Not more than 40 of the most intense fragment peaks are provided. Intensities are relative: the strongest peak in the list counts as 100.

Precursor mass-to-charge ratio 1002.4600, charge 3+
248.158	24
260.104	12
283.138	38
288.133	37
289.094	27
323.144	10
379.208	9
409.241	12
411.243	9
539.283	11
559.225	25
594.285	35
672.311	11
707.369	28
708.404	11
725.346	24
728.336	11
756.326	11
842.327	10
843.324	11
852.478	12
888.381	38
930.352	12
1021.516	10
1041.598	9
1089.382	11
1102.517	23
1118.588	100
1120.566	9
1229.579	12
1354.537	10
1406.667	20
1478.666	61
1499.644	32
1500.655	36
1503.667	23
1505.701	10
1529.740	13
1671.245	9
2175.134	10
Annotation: y2 at 248.158; internal PGQ at 283.138; b3 at 288.133; y5 at 594.285; y6 at 707.369; b7 at 842.327; b7 isotope at 843.324; y10 at 1021.516; b9 at 1089.382; y11 at 1118.588; b12-NH3 at 1354.537; y13 at 1406.667; b13 at 1499.644; b13 isotope at 1500.655
Hits:
1. GMVC[+57.0215]QEHSC[+57.0215]KPGQVC[+57.0215]QPSGGILSC[+57.0215]VTK via the M+1 peak [0.90]
Modified residues: carbamidomethylation on C4, carbamidomethylation on C9, carbamidomethylation on C15 and carbamidomethylation on C24; Explained intensity: 49%; Cleavages seen: 10 of 26; Organism: Homo sapiens

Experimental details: The origin of the sample is Homo sapiens. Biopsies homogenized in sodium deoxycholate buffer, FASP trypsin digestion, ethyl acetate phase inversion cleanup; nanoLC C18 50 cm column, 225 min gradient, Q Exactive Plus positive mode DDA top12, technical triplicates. Conditions of this sample: material: colon mucosa biopsy (sigmoid); clinical group: ulcerative colitis (non-inflamed tissue); method: nanoLC C18, Q Exactive Plus, positive DDA, label-free. Proteins were proteolysed with trypsin. Peptides were fragmented with HCD.